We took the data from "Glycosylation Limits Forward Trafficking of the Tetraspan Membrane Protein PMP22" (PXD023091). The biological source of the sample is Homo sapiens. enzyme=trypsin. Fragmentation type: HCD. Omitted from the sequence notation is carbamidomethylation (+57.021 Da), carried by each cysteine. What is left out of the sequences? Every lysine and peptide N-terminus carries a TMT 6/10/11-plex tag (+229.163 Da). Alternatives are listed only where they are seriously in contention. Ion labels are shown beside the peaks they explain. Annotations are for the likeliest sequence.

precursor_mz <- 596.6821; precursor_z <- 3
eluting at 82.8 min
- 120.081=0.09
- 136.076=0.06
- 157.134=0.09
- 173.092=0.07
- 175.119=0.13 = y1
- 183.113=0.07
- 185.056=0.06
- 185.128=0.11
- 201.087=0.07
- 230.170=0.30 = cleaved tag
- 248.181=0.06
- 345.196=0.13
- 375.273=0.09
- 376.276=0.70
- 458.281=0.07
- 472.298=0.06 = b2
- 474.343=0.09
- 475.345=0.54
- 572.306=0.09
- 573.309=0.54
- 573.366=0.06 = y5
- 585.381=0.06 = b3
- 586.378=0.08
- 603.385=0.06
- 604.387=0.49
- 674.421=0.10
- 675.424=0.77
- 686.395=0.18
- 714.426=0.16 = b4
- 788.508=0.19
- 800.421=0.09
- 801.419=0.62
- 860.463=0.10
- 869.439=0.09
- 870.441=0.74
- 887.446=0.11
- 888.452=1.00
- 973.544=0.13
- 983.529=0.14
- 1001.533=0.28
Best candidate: ELIELTEASLVSVR - 90%
Chemical formula: C76[13C]4H139N18[15N]O26; Monoisotopic mass: 1787.0243 Da; Precursor mass error: +0.1 ppm; Matched intensity: 9%; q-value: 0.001; Organism: Homo sapiens; Observed mass: 1787.024 Da; Stretches of unproven order: E1-L2, L5-S9, L10-V13